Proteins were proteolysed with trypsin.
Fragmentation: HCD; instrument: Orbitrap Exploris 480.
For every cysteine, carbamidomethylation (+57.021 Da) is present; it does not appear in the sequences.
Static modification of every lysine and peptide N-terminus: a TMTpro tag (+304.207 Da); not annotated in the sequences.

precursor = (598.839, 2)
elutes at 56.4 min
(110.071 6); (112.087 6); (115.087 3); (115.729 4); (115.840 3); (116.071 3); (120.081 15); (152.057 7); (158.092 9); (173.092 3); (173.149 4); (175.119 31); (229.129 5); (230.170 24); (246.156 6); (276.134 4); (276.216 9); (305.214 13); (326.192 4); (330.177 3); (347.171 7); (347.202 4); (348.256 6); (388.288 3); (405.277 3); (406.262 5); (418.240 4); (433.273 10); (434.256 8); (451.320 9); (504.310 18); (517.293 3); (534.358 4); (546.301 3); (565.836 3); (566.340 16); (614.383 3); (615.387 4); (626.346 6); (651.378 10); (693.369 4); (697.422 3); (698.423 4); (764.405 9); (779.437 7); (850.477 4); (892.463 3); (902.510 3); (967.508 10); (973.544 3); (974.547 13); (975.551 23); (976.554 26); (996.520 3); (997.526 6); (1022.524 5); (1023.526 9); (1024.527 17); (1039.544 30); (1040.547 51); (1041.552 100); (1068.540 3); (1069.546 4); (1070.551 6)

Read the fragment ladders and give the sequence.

Precursor m/z = 598.839, charge = 2+, neutral mass = 1195.663 Da.

From a start of water plus a proton (19.018), the y ions read from the C-terminal end:
y1 175.119: +156.101 = R
y2 246.156: +71.037 = A
y3 347.202: +101.046 = T
y4 418.240: +71.038 = A
y5 546.301: +128.061 = Q
y6 693.369: +147.068 = F
y7 764.405: +71.036 = A
Last y -> MH+ (whole peptide): 432.27 = Q with the terminal +304.21

With a proton (1.007) as the starting point, the b ladder from the N-terminus reads:
b1 433.273: +432.266 = Q with the terminal +304.21
b2 504.310: +71.037 = A
b3 651.378: +147.068 = F
b4 779.437: +128.059 = Q
b5 850.477: +71.040 = A
The last b ion falls 328.18 short of MH+ minus water, which corresponds to an unread stretch

The matched peptide reads QAFQATAR and has a calculated mass of 1195.663 Da.

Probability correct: 0.99
Peak identities: 175.119: y1; 504.310: b2; 120.081: immonium F; 305.214: tag ion; 433.273: b1; 651.378: b3; 158.092: y1-NH3; 764.405: y7; 779.437: b4; 347.171: int AFQ; 112.087: immonium R-NH3; 246.156: y2; 229.129: y2-NH3; 693.369: y6; 850.477: b5; 418.240: y4; 347.202: y3; 330.177: y3-NH3; 546.301: y5; 405.277: a1